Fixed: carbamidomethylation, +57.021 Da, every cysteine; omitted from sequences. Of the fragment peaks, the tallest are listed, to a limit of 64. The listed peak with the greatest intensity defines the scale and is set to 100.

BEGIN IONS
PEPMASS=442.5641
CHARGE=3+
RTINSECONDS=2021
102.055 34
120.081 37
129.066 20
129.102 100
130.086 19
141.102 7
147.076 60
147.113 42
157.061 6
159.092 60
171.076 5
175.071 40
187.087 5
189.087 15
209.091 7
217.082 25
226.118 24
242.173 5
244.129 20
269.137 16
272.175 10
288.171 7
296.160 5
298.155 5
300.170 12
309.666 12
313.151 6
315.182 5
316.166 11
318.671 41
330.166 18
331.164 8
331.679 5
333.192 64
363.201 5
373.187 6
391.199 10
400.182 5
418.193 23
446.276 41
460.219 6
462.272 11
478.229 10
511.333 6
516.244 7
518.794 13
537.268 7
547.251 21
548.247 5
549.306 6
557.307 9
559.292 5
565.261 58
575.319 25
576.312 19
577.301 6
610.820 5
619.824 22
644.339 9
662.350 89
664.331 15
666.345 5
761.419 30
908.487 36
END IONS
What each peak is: 147.113 (y1), 333.192 (y2), 446.276 (y3), 575.319 (y4), 662.350 (y5), 331.679 (y5++), 761.419 (y6), 908.487 (y7), 518.794 (y8++), 576.312 (y9++), 619.824 (y10++), 175.071 (b2), 418.193 (b4), 565.261 (b5), 664.331 (b6), 129.102 (y1-H2O), 130.086 (y1-NH3), 315.182 (y2-H2O), 316.166 (y2-NH3), 557.307 (y4-H2O), 644.339 (y5-H2O), 610.820 (y10-H2O++), 157.061 (b2-H2O), 400.182 (b4-H2O), 547.251 (b5-H2O), 147.076 (a2), 537.268 (a5), 189.087 (int. SE-CO), 217.082 (int. SE), 244.129 (int. DK), 272.175 (int. LW-CO), 300.170 (int. LW), 330.166 (int. SEL), 391.199 (int. DKF), 462.272 (int. KFVS), 478.229 (int. SDKF), 516.244 (int. SELW), 102.055 (imm(E)), 120.081 (imm(F)), 159.092 (imm(W))
Rank 1: SSDKFVSELWK
Reliability: high, 99%
Molecular formula: C61H92N14O19 | Calculated monoisotopic mass: 1324.6663 Da | Mass error: +3.1 ppm | Intensity explained: 82% | Bonds covered: 10 of 10 | Source protein: Myosin-9 (MYH9, P35579)

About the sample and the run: Sample organism: Homo sapiens. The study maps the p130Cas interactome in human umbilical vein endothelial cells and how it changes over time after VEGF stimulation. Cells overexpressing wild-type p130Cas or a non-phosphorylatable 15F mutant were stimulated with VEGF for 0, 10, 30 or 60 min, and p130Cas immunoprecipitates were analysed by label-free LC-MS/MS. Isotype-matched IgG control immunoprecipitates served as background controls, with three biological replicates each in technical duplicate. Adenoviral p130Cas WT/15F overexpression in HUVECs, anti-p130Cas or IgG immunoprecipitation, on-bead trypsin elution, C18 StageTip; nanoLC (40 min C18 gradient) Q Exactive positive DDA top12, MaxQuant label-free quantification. Experimental condition: strain: HUVEC; material: endothelial cell lysate immunoprecipitate; treatment: untreated; time: 0 min; method: nanoLC-MS/MS Q Exactive, label-free DDA. Frag. method: HCD.